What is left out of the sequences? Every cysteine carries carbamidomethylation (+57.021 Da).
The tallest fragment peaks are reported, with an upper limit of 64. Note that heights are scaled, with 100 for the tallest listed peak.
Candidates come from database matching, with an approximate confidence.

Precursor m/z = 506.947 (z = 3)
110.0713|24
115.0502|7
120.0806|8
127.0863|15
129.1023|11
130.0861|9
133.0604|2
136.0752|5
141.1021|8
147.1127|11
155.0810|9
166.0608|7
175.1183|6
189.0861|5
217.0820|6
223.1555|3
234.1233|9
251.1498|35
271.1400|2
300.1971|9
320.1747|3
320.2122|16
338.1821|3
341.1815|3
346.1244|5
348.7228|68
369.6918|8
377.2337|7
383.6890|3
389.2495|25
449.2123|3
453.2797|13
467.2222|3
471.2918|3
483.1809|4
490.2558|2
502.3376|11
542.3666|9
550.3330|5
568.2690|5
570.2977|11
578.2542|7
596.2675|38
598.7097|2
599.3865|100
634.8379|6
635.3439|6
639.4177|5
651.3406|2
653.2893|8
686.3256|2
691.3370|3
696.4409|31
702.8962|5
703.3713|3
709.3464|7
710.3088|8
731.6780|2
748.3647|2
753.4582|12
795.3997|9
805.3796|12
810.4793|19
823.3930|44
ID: LHSEELGGPPLK(gg)K, probability 99%
Modifications: a diglycine remnant of ubiquitin on K12
Explained intensity: 82%
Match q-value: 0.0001
Protein: NGFI-A-binding protein 2 (Nab2, Q61127)
Protein positions: 365-377
Taxon: Mus musculus
Fragment assignments:
110.0713|24 "immonium H"
115.0502|7 "internal GG"
120.0806|8 "?"
127.0863|15 "internal GP-CO"
129.1023|11 "y1-H2O"
130.0861|9 "y1-NH3"
133.0604|2 "?"
136.0752|5 "?"
141.1021|8 "?"
147.1127|11 "y1"
155.0810|9 "internal GP"
166.0608|7 "?"
175.1183|6 "?"
189.0861|5 "internal SE-CO"
217.0820|6 "internal SE"
223.1555|3 "a2"
234.1233|9 "?"
251.1498|35 "b2"
271.1400|2 "?"
300.1971|9 "y4++"
320.1747|3 "b3-H2O"
320.2122|16 "?"
338.1821|3 "b3"
341.1815|3 "?"
346.1244|5 "internal SEE"
348.7228|68 "y5++"
369.6918|8 "?"
377.2337|7 "y6++"
383.6890|3 "b7++"
389.2495|25 "y2"
449.2123|3 "b4-H2O"
453.2797|13 "internal PLK(gg)"
467.2222|3 "b4"
471.2918|3 "?"
483.1809|4 "internal HSEE"
490.2558|2 "?"
502.3376|11 "y3"
542.3666|9 "?"
550.3330|5 "internal PPLK(gg)"
568.2690|5 "a5"
570.2977|11 "?"
578.2542|7 "b5-H2O"
596.2675|38 "b5"
598.7097|2 "?"
599.3865|100 "y4"
634.8379|6 "y11++"
635.3439|6 "y11++ iso1"
639.4177|5 "?"
651.3406|2 "?"
653.2893|8 "?"
686.3256|2 "?"
691.3370|3 "b6-H2O"
696.4409|31 "y5"
702.8962|5 "?"
703.3713|3 "y12++"
709.3464|7 "b6"
710.3088|8 "?"
731.6780|2 "?"
748.3647|2 "b7-H2O"
753.4582|12 "y6"
795.3997|9 "a8"
805.3796|12 "b8-H2O"
810.4793|19 "y7"
823.3930|44 "b8"

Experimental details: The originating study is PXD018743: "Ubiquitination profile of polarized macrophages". Organism of origin: Mus musculus. Recorded for this sample: material: macrophages; treatment: lipopolysaccharide; extract: K-ε-GG ubiquitin remnant peptide enrichment. The peptides come from proteins digested with trypsin. How were the spectra acquired? On Q Exactive, using HCD.